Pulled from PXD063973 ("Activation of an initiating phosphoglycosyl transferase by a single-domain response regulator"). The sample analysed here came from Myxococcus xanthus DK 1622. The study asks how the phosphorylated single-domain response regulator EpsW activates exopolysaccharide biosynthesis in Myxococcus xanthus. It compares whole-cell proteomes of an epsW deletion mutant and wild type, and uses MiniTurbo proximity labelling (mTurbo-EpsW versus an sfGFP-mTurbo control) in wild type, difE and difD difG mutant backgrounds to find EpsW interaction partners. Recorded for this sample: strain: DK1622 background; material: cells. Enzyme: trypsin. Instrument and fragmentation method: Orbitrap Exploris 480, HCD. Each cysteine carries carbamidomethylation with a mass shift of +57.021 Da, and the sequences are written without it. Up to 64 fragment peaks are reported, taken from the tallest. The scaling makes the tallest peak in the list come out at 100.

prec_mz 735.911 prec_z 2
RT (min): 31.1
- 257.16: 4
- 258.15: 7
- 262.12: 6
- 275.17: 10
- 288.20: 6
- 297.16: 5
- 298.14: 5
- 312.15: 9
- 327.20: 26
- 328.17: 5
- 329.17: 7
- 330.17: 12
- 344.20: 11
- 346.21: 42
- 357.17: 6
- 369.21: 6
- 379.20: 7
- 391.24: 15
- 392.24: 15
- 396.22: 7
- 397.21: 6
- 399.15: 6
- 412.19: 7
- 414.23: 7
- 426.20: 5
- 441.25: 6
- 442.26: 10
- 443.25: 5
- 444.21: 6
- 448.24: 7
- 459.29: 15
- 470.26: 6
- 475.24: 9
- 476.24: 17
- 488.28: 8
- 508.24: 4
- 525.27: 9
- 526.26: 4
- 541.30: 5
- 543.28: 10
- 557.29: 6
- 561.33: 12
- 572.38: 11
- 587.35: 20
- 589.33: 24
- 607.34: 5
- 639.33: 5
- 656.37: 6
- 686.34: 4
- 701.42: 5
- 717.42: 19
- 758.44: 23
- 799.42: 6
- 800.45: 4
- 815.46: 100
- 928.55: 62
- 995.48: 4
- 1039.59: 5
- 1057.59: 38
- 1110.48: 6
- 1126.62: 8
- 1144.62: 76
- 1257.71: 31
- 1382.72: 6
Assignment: VNLSELGGELIAQK
Confidence: high, 99%
PTMs: none | Formula: C64H111N17O22 | Monoisotopic mass: 1469.8090 Da | Cleavages seen: 11 of 13 | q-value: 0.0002 | Taxon: Myxococcus xanthus | Neutral mass: 1469.807 Da | Peptide ends: one end was not made by the enzyme
Matched peaks:
y8: 815.46
y11: 1144.62
y9: 928.55
y3: 346.21
y10: 1057.59
y12: 1257.71
b3: 327.20
y7: 758.44
y4: 459.29
internal LSE: 330.17
y5: 572.38
y2: 275.17
b5: 543.28
b5-H2O: 525.27
internal LSE-H2O: 312.15
y11-H2O: 1126.62
b4-H2O: 396.22
b4: 414.23
y2-NH3: 258.15
b4-NH3: 397.21
b6: 656.37
internal ELGG: 357.17
internal NLSE: 444.21
b6-NH3: 639.33
y6: 701.42
internal LSEL: 443.25
b5-NH3: 526.26
y2-H2O: 257.16